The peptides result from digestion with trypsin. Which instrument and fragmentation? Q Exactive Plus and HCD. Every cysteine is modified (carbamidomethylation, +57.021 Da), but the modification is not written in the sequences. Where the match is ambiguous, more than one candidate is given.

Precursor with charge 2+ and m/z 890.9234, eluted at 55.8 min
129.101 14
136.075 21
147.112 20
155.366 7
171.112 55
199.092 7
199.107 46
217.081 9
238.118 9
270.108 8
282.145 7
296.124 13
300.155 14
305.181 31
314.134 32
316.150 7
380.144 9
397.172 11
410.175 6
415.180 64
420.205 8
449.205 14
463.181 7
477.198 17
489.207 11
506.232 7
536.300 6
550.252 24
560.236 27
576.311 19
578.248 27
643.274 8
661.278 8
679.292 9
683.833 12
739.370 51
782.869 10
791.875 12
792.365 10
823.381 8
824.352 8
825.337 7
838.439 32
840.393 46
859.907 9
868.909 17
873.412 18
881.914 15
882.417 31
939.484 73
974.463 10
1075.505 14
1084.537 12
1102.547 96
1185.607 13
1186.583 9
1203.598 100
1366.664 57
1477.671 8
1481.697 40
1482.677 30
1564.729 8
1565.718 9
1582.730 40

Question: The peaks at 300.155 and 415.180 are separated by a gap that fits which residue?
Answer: The step is 115.025; aspartate (D) has residue mass 115.027 and matches it.

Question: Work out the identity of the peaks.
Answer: y1 +K 147.112 | y3 +GT 305.181 | y4 +D 420.205 | y5 +R 576.311 | y6 +Y 739.370 | y7 +V 838.439 | y8 +T 939.484 | y9 +Y 1102.547 | y10 +T 1203.598 | y11 +Y 1366.664 | y11++ 683.833 | y12 +D 1481.697 | y13 +T 1582.730 | y13++ 791.875 | y14++ +P 840.393 | b2 +TP 199.107 | b3 +T 300.155 | b4 +D 415.180 | b5 +Y 578.248 | b6 +T 679.292 | y1-H2O 129.101 | y9-H2O 1084.537 | y10-NH3 1186.583 | y13-H2O 1564.729 | y13-NH3 1565.718 | y13-H2O++ 782.869 | b3-H2O 282.145 | b4-H2O 397.172 | b5-H2O 560.236 | b6-H2O 661.278 | b7-H2O 824.352 | a2 171.112 | a5 550.252 | precursor-H2O++ 881.914 | precursor-NH3++ 882.417 | int(TD) 217.081 | int(PTD-H2O) 296.124 | int(PTD) 314.134 | int(TDY) 380.144 | int(PTDY) 477.198 | imm Y 136.075

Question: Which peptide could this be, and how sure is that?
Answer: TPTDYTYTVYRDGTK [0.99]

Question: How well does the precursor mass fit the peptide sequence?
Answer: Calculated m/z: 890.9230; error: +0.4 ppm.

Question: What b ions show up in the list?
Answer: b2, b3, b4, b5 and b6.